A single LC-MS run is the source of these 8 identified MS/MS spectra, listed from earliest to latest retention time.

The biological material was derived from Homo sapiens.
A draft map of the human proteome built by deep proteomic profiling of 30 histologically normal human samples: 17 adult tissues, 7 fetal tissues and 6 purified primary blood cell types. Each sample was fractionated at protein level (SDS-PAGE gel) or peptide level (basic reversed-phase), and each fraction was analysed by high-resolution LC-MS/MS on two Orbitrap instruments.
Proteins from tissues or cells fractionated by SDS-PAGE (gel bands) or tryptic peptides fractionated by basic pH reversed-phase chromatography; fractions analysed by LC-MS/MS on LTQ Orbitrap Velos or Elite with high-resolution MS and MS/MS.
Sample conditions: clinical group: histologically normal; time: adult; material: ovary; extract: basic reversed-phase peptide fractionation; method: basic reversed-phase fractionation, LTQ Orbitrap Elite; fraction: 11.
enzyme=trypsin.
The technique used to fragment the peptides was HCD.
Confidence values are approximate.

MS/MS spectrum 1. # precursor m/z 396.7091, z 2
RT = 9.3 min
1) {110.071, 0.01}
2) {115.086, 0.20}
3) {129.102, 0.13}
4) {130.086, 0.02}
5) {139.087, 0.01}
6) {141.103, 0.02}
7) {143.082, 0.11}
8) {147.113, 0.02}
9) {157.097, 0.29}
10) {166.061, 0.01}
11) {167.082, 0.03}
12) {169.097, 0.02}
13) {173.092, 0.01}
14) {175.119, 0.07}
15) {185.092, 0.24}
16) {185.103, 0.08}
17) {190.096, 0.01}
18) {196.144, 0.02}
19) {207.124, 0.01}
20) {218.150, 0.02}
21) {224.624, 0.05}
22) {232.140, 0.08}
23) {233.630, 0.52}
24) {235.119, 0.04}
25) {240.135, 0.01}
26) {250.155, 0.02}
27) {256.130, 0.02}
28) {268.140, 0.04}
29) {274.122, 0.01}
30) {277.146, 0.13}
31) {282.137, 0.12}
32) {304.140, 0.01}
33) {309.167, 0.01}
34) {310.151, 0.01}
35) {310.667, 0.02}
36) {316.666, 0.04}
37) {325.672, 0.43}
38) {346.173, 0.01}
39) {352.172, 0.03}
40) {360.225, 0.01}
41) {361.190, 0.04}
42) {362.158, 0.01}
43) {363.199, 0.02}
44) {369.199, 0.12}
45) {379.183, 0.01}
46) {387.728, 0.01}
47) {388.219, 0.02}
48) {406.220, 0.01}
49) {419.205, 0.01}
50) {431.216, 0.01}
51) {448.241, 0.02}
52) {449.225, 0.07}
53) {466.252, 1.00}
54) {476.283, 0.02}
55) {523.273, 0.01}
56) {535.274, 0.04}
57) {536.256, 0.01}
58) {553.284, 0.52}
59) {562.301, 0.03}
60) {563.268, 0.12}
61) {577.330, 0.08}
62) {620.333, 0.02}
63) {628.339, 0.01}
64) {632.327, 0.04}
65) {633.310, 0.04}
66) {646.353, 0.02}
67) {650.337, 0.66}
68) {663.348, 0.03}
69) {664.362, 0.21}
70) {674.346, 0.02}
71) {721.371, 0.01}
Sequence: AAPSPHGR - firm, 99%
Elemental formula: C33H53N13O10; Matched intensity: 79%
Fragment ions: immonium H (110.071), a2 (115.086), AP-CO internal (141.103), b2 (143.082), PS-CO internal (157.097), PS-H2O internal (167.082), AP internal (169.097), y1 (175.119), PS internal (185.092), PH-CO internal (207.124), y2 (232.140), y4++ (233.630), PH internal (235.119), b3 (240.135), APS internal (256.130), y5-H2O++ (268.140), y5++ (277.146), y6-H2O++ (316.666), y6++ (325.672), y3-NH3 (352.172), y7++ (361.190), y3 (369.199), PSPH internal (419.205), y4-H2O (448.241), y4-NH3 (449.225), y4 (466.252), y5-H2O (535.274), y5-NH3 (536.256), y5 (553.284), y6-H2O (632.327), y6-NH3 (633.310), y6 (650.337), y7 (721.371)

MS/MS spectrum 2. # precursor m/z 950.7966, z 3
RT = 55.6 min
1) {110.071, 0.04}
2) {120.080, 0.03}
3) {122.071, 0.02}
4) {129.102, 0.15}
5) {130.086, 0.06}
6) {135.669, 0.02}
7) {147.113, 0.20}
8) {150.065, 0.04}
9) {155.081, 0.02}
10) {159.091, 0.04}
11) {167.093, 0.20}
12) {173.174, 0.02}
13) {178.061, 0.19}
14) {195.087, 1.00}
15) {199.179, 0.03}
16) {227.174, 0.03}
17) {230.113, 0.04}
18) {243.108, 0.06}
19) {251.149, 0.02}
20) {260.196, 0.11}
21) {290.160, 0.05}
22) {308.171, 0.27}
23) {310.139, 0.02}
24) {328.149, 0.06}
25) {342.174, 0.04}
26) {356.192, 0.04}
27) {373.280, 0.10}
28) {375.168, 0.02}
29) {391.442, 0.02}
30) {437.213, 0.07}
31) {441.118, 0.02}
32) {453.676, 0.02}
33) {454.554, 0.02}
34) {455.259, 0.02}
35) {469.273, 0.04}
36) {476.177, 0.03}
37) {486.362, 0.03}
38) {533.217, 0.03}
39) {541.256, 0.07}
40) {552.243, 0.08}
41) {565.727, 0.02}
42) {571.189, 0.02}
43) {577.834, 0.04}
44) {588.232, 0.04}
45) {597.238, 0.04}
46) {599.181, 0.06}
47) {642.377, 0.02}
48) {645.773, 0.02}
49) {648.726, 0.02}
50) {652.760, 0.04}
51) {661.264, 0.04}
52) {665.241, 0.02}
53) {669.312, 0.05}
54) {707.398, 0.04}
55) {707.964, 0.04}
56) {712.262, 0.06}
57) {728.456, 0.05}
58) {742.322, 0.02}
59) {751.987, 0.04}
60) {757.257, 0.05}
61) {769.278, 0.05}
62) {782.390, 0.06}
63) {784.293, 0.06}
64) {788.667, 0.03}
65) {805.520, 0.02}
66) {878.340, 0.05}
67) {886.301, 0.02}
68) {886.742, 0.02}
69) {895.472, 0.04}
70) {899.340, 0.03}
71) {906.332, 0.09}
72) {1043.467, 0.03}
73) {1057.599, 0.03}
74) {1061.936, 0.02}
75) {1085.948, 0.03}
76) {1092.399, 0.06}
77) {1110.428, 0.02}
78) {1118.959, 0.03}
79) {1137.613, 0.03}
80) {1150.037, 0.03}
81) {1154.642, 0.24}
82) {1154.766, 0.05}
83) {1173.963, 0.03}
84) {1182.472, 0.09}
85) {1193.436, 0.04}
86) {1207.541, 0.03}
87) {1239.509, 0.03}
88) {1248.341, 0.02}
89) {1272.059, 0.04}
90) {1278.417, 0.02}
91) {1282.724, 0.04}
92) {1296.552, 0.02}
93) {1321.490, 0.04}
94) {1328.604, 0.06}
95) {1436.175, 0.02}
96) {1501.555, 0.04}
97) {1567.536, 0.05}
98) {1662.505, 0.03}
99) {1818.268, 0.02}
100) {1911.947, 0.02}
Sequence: GHIEDC[Carbamidomethyl]GHWTQMDKPTEVNQILIK at M+1 - good, 90%
Elemental formula: C123H193N35O39S2; Matched intensity: 61%
Fragment ions: immonium H (110.071), y1-H2O (129.102), y1-NH3 (130.086), y1 (147.113), immonium W (159.091), a2 (167.093), b2 (195.087), IL-CO internal (199.179), IL internal (227.174), TQ internal (230.113), NQ internal (243.108), HI internal (251.149), y2 (260.196), b3-H2O (290.160), b3 (308.171), PTE-H2O internal (310.139), PTE internal (328.149), VNQ internal (342.174), NQI internal (356.192), y3 (373.280), MDK internal (375.168), b4 (437.213), b8++ (453.676), VNQI internal (455.259), NQIL internal (469.273), TQMD internal (476.177), y4 (486.362), PTEVN internal (541.256), b5 (552.243), y10++ (577.834), b10-H2O++ (588.232), b10++ (597.238), b11-NH3++ (652.760), b11++ (661.264), PTEVNQ internal (669.312), b6 (712.262), y6 (728.456), b7 (769.278), b13++ (784.293), b8 (906.332), y9 (1057.599)

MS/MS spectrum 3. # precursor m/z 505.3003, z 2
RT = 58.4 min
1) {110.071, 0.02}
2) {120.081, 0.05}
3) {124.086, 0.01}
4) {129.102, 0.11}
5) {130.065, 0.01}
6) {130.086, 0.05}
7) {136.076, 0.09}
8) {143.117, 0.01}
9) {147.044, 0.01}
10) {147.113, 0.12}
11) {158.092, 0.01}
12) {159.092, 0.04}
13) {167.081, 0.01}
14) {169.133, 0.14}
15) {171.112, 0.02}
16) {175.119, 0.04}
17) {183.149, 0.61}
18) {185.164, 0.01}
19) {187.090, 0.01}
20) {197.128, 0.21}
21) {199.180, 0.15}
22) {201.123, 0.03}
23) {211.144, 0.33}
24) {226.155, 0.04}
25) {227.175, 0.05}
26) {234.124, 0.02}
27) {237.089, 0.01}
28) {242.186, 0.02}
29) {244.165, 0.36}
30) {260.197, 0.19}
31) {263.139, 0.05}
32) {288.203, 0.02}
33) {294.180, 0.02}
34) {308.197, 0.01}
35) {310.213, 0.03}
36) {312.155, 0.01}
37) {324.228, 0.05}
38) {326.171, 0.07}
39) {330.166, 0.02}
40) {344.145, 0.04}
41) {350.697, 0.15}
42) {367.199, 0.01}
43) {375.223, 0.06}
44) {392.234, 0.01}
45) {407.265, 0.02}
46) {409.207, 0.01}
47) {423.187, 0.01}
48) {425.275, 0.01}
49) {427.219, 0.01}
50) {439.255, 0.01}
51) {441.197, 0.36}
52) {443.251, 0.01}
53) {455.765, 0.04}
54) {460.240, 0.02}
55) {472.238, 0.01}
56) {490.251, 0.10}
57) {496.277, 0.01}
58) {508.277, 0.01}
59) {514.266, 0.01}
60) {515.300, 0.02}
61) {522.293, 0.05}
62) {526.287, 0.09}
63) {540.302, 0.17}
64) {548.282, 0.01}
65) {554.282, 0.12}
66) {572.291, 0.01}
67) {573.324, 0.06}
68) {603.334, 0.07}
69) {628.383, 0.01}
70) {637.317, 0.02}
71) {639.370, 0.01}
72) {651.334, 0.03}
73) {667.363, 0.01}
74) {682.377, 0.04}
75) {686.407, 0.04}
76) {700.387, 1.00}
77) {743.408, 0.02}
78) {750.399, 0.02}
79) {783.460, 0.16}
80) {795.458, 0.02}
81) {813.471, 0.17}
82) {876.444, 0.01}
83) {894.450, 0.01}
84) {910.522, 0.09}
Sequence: VPLPIN[Deamidated]DLK - firm, 99%
Elemental formula: C47H80N10O14; Matched intensity: 69%
Fragment ions: y1-H2O (129.102), y1-NH3 (130.086), y1 (147.113), a2 (169.133), PL-CO internal (183.149), b2 (197.128), PL internal (211.144), y2-H2O (242.186), y2 (260.197), PLP internal (308.197), b3 (310.213), LPI internal (324.228), PIN[Deamidated] internal (326.171), IN[Deamidated]D internal (344.145), y6++ (350.697), y3 (375.223), b4 (407.265), LPIN[Deamidated] internal (439.255), PIN[Deamidated]D internal (441.197), y8++ (455.765), y4-H2O (472.238), y4 (490.251), PIN[Deamidated]DL internal (554.282), y5 (603.334), PLPIN[Deamidated]D internal (651.334), y6-H2O (682.377), y6 (700.387), b7 (750.399), y7-H2O (795.458), y7 (813.471), y8 (910.522)

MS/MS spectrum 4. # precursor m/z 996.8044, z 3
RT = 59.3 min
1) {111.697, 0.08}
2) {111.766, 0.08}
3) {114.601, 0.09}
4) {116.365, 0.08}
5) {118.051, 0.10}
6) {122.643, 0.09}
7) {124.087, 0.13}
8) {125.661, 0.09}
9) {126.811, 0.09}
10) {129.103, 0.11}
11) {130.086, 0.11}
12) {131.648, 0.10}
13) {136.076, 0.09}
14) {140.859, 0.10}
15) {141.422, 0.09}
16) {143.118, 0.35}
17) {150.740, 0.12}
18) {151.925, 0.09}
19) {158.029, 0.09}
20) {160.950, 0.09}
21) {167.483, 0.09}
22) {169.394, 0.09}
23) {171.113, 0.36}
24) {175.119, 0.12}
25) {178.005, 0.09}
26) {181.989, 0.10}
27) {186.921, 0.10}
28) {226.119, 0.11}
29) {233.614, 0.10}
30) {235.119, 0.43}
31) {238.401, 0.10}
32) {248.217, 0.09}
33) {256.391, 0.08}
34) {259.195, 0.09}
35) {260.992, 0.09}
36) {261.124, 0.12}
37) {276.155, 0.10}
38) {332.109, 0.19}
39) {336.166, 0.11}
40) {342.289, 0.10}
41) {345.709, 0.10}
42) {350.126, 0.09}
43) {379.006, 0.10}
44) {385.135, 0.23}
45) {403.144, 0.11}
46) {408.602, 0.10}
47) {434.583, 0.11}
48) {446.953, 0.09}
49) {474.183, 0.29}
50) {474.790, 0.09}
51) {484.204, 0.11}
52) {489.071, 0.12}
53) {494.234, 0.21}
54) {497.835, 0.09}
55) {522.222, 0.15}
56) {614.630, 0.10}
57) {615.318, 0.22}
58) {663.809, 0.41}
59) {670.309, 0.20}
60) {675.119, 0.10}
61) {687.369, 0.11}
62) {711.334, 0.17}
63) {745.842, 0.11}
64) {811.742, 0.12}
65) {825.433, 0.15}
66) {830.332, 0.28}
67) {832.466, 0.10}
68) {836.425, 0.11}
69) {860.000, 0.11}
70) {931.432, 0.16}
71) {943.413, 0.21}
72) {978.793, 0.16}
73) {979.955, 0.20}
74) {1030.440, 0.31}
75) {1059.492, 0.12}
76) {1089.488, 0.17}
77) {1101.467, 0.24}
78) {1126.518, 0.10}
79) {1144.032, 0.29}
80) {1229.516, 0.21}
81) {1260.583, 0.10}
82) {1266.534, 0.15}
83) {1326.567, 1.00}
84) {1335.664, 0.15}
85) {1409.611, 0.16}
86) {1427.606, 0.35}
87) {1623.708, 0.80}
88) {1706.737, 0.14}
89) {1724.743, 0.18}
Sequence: VADDTAEGLSAPHTPVTPGAASLC[Carbamidomethyl]SFSSSR - good, 90%
Elemental formula: C125H198N36O47S; Matched intensity: 24%
Fragment ions: a2 (143.118), b2 (171.113), y1 (175.119), b5-H2O (484.204), y13++ (663.809), y6 (670.309), y7 (830.332), y18++ (931.432), y8 (943.413), y19++ (979.955), b11 (1030.440), y10 (1101.467), y23++ (1144.032), y28++ (1409.611)

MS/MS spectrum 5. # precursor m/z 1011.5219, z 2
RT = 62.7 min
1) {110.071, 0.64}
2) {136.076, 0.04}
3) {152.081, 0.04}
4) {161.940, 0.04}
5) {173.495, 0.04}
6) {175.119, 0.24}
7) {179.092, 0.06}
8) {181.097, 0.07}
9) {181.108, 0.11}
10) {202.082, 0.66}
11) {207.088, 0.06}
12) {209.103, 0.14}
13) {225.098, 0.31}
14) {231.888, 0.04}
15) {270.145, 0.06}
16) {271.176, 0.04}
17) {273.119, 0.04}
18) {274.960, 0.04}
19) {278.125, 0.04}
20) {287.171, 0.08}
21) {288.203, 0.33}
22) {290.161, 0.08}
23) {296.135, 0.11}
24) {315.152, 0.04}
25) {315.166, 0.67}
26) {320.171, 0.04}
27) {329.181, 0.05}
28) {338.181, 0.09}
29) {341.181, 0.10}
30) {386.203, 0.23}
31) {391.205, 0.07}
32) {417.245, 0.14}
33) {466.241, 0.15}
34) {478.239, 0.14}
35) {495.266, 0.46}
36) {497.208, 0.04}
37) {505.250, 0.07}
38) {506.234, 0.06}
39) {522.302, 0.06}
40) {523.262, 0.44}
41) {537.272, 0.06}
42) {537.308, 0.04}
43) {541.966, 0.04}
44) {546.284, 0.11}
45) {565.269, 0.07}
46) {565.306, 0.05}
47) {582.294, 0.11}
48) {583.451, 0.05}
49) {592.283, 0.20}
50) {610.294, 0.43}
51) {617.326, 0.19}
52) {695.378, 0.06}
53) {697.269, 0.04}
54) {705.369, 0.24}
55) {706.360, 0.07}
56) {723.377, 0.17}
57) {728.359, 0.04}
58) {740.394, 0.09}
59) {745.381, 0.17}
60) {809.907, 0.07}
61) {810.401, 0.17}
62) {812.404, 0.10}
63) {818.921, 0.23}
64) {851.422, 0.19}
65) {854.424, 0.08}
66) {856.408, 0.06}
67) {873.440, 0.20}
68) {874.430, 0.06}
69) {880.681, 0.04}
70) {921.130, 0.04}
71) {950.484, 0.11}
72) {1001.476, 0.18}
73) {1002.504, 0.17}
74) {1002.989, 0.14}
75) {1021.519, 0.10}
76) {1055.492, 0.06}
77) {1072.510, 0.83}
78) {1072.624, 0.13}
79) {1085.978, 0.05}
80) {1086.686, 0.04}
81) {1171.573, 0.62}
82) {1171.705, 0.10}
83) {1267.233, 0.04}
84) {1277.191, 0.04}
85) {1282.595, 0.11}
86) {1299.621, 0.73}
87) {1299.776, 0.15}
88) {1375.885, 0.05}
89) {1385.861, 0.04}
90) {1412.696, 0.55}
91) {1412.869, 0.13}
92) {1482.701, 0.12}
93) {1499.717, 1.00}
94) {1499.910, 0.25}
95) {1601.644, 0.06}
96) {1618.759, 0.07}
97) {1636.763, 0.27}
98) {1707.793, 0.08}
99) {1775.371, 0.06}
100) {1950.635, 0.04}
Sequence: SNLAHSLQVAQQQAEELR - firm, 99%
Elemental formula: C84H140N28O30; Matched intensity: 46%
Fragment ions: immonium H (110.071), y1 (175.119), AH-CO internal (181.108), b2 (202.082), HS-H2O internal (207.088), AH internal (209.103), HS internal (225.098), y2-NH3 (271.176), AHS-H2O internal (278.125), a3 (287.171), y2 (288.203), AHS internal (296.135), b3 (315.166), HSL-H2O internal (320.171), SLQ internal (329.181), HSL internal (338.181), b4 (386.203), y3 (417.245), HSLQ internal (466.241), a5 (495.266), b5-H2O (505.250), b5-NH3 (506.234), b5 (523.262), y4 (546.284), a6 (582.294), b6-H2O (592.283), b6 (610.294), y5 (617.326), a7 (695.378), b7-H2O (705.369), b7 (723.377), y6-NH3 (728.359), y6 (745.381), y14++ (818.921), y7-NH3 (856.408), y7 (873.440)

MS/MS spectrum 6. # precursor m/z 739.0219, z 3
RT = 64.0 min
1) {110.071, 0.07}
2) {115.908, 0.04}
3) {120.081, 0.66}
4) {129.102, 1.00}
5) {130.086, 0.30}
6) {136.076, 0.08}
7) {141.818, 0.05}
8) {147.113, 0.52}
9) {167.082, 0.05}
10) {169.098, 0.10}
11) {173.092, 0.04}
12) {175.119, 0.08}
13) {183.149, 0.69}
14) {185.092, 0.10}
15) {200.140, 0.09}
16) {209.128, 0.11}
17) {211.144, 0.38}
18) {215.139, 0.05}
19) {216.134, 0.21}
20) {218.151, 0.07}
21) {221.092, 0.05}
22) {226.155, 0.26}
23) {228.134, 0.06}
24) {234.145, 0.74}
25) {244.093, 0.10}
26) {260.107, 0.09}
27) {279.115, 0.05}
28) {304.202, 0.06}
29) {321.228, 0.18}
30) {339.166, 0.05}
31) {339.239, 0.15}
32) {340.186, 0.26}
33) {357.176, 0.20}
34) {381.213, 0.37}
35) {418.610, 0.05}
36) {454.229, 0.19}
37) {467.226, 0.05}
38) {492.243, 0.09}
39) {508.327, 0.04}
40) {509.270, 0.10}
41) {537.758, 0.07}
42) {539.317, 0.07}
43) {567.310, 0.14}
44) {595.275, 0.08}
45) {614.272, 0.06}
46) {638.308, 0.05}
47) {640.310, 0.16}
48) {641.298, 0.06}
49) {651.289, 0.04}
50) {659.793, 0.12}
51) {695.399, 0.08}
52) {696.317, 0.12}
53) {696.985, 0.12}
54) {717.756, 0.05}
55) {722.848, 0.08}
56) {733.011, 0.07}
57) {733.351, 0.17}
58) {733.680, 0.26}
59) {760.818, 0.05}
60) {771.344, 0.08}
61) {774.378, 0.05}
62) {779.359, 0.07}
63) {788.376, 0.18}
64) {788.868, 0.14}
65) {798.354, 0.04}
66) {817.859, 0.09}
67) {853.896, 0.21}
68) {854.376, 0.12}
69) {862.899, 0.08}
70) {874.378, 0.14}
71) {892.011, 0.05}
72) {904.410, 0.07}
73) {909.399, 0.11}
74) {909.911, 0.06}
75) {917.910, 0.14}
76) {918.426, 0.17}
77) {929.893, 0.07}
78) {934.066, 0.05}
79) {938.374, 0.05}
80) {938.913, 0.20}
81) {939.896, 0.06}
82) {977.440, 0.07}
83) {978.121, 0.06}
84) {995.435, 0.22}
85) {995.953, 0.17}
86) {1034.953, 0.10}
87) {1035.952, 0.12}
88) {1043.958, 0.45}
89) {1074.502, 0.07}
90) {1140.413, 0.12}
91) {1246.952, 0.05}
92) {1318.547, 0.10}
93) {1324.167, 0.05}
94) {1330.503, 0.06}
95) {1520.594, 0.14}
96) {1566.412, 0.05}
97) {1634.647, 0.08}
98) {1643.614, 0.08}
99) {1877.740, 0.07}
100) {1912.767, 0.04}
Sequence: KPLENLSDEDRFMMQFSK - firm, 99%
Elemental formula: C96H151N25O31S2; Matched intensity: 69%
Fragment ions: immonium F (120.081), y1-H2O (129.102), y1-NH3 (130.086), y1 (147.113), PL-CO internal (183.149), NL-CO internal (200.140), b2-NH3 (209.128), PL internal (211.144), y2-H2O (216.134), b2 (226.155), NL internal (228.134), y2 (234.145), EN internal (244.093), MQ internal (260.107), FM internal (279.115), b3-H2O (321.228), LEN-H2O internal (339.166), b3 (339.239), PLE internal (340.186), LEN internal (357.176), y3 (381.213), PLEN internal (454.229), y4-NH3 (492.243), y4 (509.270), y8++ (537.758), PLENL internal (567.310), y9++ (595.275), y5 (640.310), y10-NH3++ (651.289), y10++ (659.793), b6 (695.399), y17+++ (696.317), b12++ (722.848), precursor-H2O+++ (733.011), precursor-NH3+++ (733.351), precursor-NH3+++ isotope (733.680), y12++ (760.818), y6 (771.344), b13-H2O++ (779.359), b13++ (788.376), b14++ (853.896), y14++ (874.378), b15-NH3++ (909.399), b15++ (917.910), y7 (918.426), y15-H2O++ (929.893), y15++ (938.913), y8 (1074.502)

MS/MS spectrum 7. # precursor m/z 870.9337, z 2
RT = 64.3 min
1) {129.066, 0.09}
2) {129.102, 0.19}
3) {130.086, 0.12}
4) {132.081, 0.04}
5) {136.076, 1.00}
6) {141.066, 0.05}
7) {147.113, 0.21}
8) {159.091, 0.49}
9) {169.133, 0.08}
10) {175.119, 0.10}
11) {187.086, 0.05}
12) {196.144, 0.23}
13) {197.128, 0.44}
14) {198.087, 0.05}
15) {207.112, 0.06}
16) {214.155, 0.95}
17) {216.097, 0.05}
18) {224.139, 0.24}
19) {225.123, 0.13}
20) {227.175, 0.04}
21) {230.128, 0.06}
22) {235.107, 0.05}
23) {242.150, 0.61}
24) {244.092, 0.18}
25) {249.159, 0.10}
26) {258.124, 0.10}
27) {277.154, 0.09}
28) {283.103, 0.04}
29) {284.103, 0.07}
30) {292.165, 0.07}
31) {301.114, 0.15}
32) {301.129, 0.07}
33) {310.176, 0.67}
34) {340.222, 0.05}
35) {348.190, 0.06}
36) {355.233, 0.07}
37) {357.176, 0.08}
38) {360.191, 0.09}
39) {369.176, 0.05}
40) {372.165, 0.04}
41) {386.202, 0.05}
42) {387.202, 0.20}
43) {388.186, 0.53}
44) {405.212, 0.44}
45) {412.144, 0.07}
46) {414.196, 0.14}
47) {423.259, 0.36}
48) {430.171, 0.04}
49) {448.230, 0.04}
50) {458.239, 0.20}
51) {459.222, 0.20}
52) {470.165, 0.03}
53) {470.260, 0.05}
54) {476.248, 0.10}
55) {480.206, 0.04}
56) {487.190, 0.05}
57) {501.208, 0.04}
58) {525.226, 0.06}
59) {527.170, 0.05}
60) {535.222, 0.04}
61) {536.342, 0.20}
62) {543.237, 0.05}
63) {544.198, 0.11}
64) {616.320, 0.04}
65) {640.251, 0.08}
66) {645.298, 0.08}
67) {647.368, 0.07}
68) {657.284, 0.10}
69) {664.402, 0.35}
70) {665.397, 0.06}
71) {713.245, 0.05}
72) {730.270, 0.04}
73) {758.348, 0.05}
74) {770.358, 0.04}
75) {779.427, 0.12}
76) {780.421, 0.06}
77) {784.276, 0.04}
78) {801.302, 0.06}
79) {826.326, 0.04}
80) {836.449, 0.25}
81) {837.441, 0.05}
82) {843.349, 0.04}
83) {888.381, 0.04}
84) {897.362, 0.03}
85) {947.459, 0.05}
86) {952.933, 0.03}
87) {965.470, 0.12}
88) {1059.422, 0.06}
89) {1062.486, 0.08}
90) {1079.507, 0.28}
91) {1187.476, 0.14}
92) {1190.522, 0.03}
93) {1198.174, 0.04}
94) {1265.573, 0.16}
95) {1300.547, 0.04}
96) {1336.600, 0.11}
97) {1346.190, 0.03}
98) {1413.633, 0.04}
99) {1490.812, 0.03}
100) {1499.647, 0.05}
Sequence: QLYAWNEGN[Deamidated]QIIYK - good, 90%; or QLYAWNEGNQ[Deamidated]IIYK - speculative, 5%
The fragments leave the site open.
Elemental formula: C81H117N19O24; Matched intensity: 70%
Fragment ions (first sequence): y1-H2O (129.102), y1-NH3 (130.086), immonium Y (136.076), y1 (147.113), immonium W (159.091), YA-CO internal (207.112), a2 (214.155), NE-CO internal (216.097), b2-H2O (224.139), b2-NH3 (225.123), II internal (227.175), AW-CO internal (230.128), YA internal (235.107), b2 (242.150), NE internal (244.092), LY-CO internal (249.159), AW internal (258.124), LY internal (277.154), NEG-H2O internal (283.103), y2-H2O (292.165), NEG internal (301.114), WN internal (301.129), y2 (310.176), LYA internal (348.190), QII internal (355.233), N[Deamidated]QI internal (357.176), AWN internal (372.165), b3-H2O (387.202), b3-NH3 (388.186), b3 (405.212), GN[Deamidated]QI internal (414.196), y3 (423.259), WNE internal (430.171), b4-H2O (458.239), b4-NH3 (459.222), N[Deamidated]QII internal (470.260), b4 (476.248), WNEG internal (487.190), AWNE internal (501.208), y4 (536.342), b5-NH3 (645.298), y5 (664.402), y6 (779.427), y7 (836.449), b7-NH3 (888.381)

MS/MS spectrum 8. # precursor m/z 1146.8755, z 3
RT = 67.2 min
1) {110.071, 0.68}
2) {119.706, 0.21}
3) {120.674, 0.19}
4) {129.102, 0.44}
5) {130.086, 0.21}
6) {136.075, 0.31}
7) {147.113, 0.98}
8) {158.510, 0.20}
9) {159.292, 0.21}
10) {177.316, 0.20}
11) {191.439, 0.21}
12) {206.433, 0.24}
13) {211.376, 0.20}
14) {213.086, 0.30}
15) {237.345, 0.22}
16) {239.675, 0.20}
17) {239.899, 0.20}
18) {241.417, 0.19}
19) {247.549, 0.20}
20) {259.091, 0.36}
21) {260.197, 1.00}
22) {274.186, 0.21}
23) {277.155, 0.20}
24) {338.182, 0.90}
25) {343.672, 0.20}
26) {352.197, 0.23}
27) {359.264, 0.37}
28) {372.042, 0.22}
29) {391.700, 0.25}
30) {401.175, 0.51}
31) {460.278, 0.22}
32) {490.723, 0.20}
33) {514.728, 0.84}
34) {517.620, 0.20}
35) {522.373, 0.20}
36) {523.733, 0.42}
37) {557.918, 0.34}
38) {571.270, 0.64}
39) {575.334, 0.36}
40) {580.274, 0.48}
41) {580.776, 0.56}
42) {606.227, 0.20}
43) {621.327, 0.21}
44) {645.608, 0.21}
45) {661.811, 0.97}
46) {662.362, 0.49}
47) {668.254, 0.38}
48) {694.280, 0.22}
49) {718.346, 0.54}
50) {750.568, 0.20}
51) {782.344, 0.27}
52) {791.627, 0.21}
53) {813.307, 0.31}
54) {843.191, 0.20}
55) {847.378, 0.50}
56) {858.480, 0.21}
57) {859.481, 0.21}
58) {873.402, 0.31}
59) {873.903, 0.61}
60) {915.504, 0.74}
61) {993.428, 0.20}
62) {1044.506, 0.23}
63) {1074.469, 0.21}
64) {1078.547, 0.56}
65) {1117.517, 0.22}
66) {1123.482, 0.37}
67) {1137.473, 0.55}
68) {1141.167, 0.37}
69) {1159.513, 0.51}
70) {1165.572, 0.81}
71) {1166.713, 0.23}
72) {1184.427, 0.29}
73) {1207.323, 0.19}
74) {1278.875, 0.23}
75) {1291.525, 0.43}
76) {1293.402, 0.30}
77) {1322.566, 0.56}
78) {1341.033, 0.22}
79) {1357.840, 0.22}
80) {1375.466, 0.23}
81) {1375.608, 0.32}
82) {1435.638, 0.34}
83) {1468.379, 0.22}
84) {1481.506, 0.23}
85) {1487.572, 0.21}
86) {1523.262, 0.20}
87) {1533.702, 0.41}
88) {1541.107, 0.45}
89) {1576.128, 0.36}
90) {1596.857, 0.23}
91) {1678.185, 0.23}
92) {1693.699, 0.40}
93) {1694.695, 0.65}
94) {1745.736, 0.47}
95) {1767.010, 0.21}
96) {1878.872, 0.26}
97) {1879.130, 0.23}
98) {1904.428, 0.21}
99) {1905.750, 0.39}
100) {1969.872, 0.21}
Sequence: DERPHFYTLYLEEPDSSGHSYGPVSSEVIK - good, 90%
Elemental formula: C154H224N38O52; Matched intensity: 39%
Fragment ions: immonium H (110.071), y1-H2O (129.102), y1-NH3 (130.086), immonium Y (136.075), y1 (147.113), y2 (260.197), y3 (359.264), b3 (401.175), b8-H2O++ (514.728), b8++ (523.733), b9-H2O++ (571.270), y5 (575.334), b9++ (580.274), b9++ isotope (580.776), b10++ (661.811), y6 (662.362), b11++ (718.346), b6 (782.344), b13++ (847.378), y8 (858.480), y8 isotope (859.481), y17++ (873.402), y17++ isotope (873.903), y9 (915.504), y10 (1078.547), precursor-NH3+++ (1141.167)